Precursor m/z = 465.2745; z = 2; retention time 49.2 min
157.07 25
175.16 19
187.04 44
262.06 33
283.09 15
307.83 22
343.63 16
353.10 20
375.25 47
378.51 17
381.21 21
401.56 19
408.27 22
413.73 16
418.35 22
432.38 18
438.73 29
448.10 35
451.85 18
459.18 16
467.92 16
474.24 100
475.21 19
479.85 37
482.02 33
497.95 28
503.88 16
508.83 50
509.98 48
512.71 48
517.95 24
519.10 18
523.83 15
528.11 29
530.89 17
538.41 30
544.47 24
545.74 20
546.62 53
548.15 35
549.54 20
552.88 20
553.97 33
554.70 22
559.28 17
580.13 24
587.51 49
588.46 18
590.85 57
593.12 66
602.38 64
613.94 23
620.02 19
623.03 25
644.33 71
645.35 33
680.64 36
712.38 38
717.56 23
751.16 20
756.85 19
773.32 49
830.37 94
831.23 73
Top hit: VGEGIVLSR
Match probability: 99%
Lower-ranked matches: none close
Modified residues: none; Chemical formula: C40H72N12O13; Theoretical neutral mass: 928.5342 Da; Precursor mass error: +0.3 ppm; Share of listed intensity explained: 27%; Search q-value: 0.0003; Protein match: Alanine racemase domain protein (HMPREF0389_00465, D6GSA8); Location: 230-238; Species: Filifactor alocis; Stretches of unproven order: none
Peak labels: 175.16 (y1 +R); 262.06 (y2 +S); 375.25 (y3 +L); 474.24 (y4 +V); 587.51 (y5 +I); 644.33 (y6 +G); 773.32 (y7 +E); 830.37 (y8 +G); 157.07 (b2 +VG); 475.21 (y4 isotope); 588.46 (y5 isotope); 645.35 (y6 isotope)

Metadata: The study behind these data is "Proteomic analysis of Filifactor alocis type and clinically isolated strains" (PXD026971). The origin of the sample is Filifactor alocis. Sample conditions: material: cells; medium: fastidious anaerobe agar; time: 3 days; extract: tryptic digest (PreOmics iST). The proteins were cleaved with trypsin. Instrument: Orbitrap Fusion (fragmentation by HCD). Expect fragment mass errors of up to 0.5 m/z.